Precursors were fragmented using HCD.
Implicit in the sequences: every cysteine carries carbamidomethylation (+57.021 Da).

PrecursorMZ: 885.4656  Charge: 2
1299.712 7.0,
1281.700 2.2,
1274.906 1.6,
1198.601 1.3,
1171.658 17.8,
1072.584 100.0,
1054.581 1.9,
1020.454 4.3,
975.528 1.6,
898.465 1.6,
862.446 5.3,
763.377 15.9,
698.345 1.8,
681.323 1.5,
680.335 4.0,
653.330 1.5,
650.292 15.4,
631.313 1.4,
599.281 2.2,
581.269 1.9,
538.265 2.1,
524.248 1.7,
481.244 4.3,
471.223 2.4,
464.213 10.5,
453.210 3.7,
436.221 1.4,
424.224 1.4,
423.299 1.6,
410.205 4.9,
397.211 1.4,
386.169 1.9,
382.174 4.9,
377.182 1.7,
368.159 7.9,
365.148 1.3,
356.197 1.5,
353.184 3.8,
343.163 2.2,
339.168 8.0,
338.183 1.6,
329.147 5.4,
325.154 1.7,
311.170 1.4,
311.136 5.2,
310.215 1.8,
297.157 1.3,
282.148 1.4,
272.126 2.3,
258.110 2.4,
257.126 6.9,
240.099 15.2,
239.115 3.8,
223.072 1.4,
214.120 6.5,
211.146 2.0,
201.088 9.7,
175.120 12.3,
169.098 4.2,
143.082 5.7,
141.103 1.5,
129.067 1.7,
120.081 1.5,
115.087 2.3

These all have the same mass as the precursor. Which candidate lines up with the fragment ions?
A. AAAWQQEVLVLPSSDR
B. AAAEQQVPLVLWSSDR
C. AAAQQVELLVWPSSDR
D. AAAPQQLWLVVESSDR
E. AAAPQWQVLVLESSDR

Option B: AAAEQQVPLVLWSSDR.

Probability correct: 0.99
Peak identities:
  115.087 a2
  143.082 b2
  175.120 y1
  201.088 internal-AE
  211.146 internal-PL
  214.120 b3
  240.099 internal-EQ-H2O
  257.126 internal-QQ
  258.110 internal-EQ
  272.126 internal-AAE
  310.215 internal-VPL
  311.136 internal-AEQ-H2O
  325.154 b4-H2O
  329.147 internal-AEQ
  343.163 b4
  356.197 internal-QQV
  368.159 internal-EQQ-H2O
  377.182 y3
  386.169 internal-EQQ
  423.299 internal-PLVL
  453.210 b5-H2O
  464.213 y4
  471.223 b5
  581.269 b6-H2O
  599.281 b6
  650.292 y5
  680.335 b7-H2O
  681.323 b7-NH3
  698.345 b7
  763.377 y6
  862.446 y7
  975.528 y8
  1054.581 y9-H2O
  1072.584 y9
  1171.658 y10
  1281.700 y11-H2O
  1299.712 y11